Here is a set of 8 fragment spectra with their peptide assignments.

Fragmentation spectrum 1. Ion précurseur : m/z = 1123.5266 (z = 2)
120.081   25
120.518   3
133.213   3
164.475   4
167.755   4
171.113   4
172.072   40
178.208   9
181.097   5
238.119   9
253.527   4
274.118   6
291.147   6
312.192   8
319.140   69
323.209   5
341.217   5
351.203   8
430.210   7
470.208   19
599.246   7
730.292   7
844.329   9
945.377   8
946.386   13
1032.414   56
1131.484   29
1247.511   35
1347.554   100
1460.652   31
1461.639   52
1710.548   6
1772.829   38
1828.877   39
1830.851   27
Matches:
1. GNFVGPTILTDVSTNMEC(+57.02)YK	very high
Marked peaks:
| m/z | ion |
|---|---|
| 1347.554 | y11 |
| 319.140 | b3 |
| 1032.414 | y8 |
| 172.072 | b2 |
| 1460.652 | y12 |
| 1131.484 | y9 |
| 120.081 | imm. F |
| 470.208 | y3 |
| 844.329 | y6 |
| 312.192 | internal-PTI |
| 945.377 | y7 |
| 599.246 | y4 |
| 730.292 | y5 |
| 291.147 | a3 |

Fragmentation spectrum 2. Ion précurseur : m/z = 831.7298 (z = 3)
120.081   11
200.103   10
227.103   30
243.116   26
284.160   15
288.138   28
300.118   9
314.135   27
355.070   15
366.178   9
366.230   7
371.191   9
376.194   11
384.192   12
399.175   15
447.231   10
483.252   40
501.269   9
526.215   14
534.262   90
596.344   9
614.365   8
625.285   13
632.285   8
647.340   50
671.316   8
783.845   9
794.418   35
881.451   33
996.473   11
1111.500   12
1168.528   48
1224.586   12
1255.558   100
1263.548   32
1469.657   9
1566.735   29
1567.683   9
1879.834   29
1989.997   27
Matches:
1. AQTTVIPESPDVSGDDSFISASNR	very high
Marked peaks:
| m/z | ion |
|---|---|
| 1255.558 | y12 |
| 534.262 | y5 |
| 647.340 | y6 |
| 1168.528 | y11 |
| 483.252 | b5-H2O |
| 794.418 | y7 |
| 881.451 | y8 |
| 227.103 | internal-PE |
| 1879.834 | y18 |
| 314.135 | internal-PES |
| 526.215 | internal-PESPD |
| 625.285 | internal-PESPDV |
| 1111.500 | y10 |
| 384.192 | b4-H2O |
| 376.194 | y3 |
| 120.081 | imm. F |
| 996.473 | y9 |
| 447.231 | y4 |
| 200.103 | b2 |
| 501.269 | b5 |
| 1469.657 | y14 |
| 300.118 | internal-SPD |
| 783.845 | y15^2 |
| 596.344 | b6-H2O |

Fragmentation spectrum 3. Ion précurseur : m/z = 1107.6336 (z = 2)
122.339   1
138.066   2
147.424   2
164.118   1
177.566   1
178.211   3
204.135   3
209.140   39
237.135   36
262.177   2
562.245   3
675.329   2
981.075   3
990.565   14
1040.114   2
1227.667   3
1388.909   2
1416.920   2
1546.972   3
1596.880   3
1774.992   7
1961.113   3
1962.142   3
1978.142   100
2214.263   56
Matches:
1. HVPTLAVLRPGVVTVIENDGK	high
Marked peaks:
| m/z | ion |
|---|---|
| 1978.142 | y19 |
| 2214.263 | precursor |
| 209.140 | a2 |
| 237.135 | b2 |
| 981.075 | y19-NH3^2 |
| 204.135 | y2 |
| 562.245 | y5 |
| 1227.667 | y12 |
| 1961.113 | y19-NH3 |
| 675.329 | y6 |

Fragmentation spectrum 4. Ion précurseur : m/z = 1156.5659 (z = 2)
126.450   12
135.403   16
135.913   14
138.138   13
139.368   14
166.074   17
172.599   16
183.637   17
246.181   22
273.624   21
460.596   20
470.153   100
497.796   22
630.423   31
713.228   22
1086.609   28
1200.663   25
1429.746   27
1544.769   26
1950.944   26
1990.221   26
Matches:
1. (-17.03)-QENDVKADVEDGNAVDTGILVK	high
Marked peaks:
| m/z | ion |
|---|---|
| 470.153 | b4 |
| 630.423 | y6 |
| 1086.609 | y11 |
| 1429.746 | y14 |
| 1544.769 | y15 |
| 246.181 | y2 |

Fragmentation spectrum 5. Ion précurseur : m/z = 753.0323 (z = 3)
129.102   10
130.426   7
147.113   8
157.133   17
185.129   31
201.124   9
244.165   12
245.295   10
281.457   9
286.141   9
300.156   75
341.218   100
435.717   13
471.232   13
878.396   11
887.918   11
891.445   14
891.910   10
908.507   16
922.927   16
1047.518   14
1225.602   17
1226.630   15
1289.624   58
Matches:
1. LADLAM(+15.99)SLHPM(+15.99)VDSSTSQPPK	high
Marked peaks:
| m/z | ion |
|---|---|
| 341.218 | y3 |
| 300.156 | b3 |
| 1289.624 | y12 |
| 185.129 | b2 |
| 1225.602 | y12-CH4SO |
| 157.133 | a2 |
| 922.927 | y17^2 |
| 1047.518 | b10-H2O |
| 244.165 | y2 |
| 878.396 | y16-H2O^2 |
| 129.102 | y1-H2O |
| 201.124 | internal-SL |
| 147.113 | y1 |

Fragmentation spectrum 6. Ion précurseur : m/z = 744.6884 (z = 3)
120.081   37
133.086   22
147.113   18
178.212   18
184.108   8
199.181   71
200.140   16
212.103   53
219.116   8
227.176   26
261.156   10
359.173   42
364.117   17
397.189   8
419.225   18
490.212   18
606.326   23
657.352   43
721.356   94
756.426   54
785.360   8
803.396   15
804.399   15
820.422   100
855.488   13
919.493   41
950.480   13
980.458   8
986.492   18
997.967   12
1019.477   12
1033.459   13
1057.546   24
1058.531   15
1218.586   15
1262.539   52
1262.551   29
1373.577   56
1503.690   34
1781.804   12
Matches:
1. LIGADADFFSEM(+15.99)VVDAAM(+15.99)AVK	high
Marked peaks:
| m/z | ion |
|---|---|
| 820.422 | y8 |
| 721.356 | y7 |
| 199.181 | a2 |
| 756.426 | y8-CH4SO |
| 919.493 | y9 |
| 120.081 | imm. F |
| 227.176 | b2 |
| 606.326 | y6 |
| 147.113 | y1 |
| 364.117 | internal-SEM(+15.99) |
| 804.399 | b8 13C |
| 803.396 | b8 |
| 1019.477 | b10-H2O |

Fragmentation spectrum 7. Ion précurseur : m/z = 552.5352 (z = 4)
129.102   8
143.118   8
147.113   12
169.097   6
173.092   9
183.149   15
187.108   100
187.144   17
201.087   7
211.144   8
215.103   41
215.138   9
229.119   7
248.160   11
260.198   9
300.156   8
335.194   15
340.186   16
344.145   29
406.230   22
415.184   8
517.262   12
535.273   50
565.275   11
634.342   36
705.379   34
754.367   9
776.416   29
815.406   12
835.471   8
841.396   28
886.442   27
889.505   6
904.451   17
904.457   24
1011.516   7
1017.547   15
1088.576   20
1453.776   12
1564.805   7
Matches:
1. DVEAPLEPAHSTAIAAVEASTK	very high
Marked peaks:
| m/z | ion |
|---|---|
| 187.108 | a2 |
| 535.273 | y5 |
| 215.103 | b2 |
| 634.342 | y6 |
| 705.379 | y7 |
| 344.145 | b3 |
| 776.416 | y8 |
| 406.230 | y4 |
| 904.451 | b9-H2O |
| 340.186 | internal-PLE |
| 183.149 | internal-PL-CO |
| 335.194 | y3 |
| 147.113 | y1 |
| 517.262 | y5-H2O |
| 1453.776 | y15 |
| 565.275 | internal-PAHSTA |
| 248.160 | y2 |
| 173.092 | internal-TA |
| 754.367 | b7 |
| 211.144 | internal-PL |
| 300.156 | internal-VEA |
| 415.184 | b4 |
| 129.102 | y1-H2O |
| 229.119 | internal-VE |
| 201.087 | internal-EA |
| 1564.805 | y16-H2O |
| 169.097 | internal-AP |
| 889.505 | y9 |

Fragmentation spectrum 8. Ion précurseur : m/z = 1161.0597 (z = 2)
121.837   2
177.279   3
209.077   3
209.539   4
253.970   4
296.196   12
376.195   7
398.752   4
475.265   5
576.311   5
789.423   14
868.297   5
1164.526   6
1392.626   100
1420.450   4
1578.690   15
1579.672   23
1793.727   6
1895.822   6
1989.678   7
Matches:
1. LSILTNTGEPMEMDNVTVSNR	high
Marked peaks:
| m/z | ion |
|---|---|
| 1392.626 | y12 |
| 1578.690 | y14 |
| 789.423 | y7 |
| 296.196 | b3-H2O |
| 376.195 | y3 |
| 1164.526 | y10 |
| 576.311 | y5 |
| 475.265 | y4 |

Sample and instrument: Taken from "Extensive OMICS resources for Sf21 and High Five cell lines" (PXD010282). The study's record names Spodoptera frugiperda and Trichoplusia ni. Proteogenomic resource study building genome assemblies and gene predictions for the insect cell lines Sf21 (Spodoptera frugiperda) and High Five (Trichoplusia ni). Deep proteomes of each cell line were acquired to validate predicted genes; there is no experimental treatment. Digested with trypsin. Charge deconvolution was applied to those fragments whose charge was readable.